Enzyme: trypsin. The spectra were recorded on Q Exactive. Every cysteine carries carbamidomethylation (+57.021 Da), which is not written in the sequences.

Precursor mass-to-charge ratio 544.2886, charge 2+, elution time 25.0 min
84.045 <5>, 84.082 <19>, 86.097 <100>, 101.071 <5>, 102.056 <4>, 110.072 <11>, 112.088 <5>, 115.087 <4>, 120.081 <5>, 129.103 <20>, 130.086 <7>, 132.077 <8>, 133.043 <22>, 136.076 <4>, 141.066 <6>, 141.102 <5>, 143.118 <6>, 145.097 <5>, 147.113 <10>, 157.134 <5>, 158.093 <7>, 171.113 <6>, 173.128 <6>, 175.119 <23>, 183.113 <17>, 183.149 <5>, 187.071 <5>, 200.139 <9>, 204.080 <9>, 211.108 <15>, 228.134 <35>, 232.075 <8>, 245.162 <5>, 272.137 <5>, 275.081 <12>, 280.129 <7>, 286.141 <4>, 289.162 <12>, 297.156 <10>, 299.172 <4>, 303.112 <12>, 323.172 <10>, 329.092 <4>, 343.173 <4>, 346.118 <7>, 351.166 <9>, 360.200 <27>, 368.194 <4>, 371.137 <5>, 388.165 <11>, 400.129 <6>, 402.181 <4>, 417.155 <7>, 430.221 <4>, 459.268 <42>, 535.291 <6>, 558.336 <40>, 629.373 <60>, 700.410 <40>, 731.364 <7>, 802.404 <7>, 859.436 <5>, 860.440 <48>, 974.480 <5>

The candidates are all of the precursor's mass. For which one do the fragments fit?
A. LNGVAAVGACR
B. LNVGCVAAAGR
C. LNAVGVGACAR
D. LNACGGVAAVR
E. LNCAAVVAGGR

E, i.e. LNCAAVVAGGR.

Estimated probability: 99%
Identified fragments: 86.10: imm(L/I), 112.09: imm(R-NH3), 133.04: imm(C(cam)), 143.12: internal-AV-CO, 158.09: y1-NH3, 171.11: internal-AV, 175.12: y1, 200.14: a2, 204.08: internal-CA-CO, 211.11: b2-NH3, 228.13: b2, 232.08: internal-CA, 272.14: y3-NH3, 275.08: internal-NC, 289.16: y3, 303.11: internal-CAA, 343.17: y4-NH3, 346.12: internal-NCA, 360.20: y4, 371.14: b3-NH3, 388.17: b3, 402.18: internal-CAAV, 417.16: internal-NCAA, 459.27: y5, 558.34: y6, 629.37: y7, 700.41: y8, 860.44: y9, 974.48: y10